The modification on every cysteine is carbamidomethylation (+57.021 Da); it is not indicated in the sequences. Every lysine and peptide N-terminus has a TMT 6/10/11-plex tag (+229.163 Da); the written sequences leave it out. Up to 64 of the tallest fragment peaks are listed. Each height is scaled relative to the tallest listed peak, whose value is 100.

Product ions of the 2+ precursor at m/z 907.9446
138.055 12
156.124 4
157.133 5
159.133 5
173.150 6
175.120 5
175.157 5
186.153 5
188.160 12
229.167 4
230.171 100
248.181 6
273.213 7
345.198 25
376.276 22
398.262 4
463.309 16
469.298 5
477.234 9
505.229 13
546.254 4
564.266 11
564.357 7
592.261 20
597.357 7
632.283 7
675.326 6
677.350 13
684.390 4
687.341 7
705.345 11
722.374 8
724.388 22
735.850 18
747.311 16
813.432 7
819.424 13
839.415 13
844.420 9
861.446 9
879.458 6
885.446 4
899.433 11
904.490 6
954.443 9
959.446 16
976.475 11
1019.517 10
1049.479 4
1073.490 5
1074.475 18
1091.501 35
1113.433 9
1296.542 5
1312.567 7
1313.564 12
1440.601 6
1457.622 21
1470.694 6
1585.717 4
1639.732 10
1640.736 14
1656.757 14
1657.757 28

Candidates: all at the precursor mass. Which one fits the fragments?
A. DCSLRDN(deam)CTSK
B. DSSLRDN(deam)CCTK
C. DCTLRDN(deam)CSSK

Which one? A, DCSLRDN(deam)CTSK.

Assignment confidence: 99%
Fragment assignments: 230.171: whole tag, 345.198: b1, 376.276: y1, 463.309: y2, 477.234: a2, 505.229: b2, 546.254: b7++, 564.266: a3, 564.357: y3, 592.261: b3, 677.350: a4, 687.341: b4-H2O, 705.345: b4, 724.388: y4, 735.850: y10++, 839.415: y5, 844.420: b5-NH3, 861.446: b5, 899.433: precursor-NH3++, 954.443: y6, 959.446: b6-NH3, 976.475: b6, 1073.490: b7-H2O, 1074.475: b7-NH3, 1091.501: b7, 1470.694: y10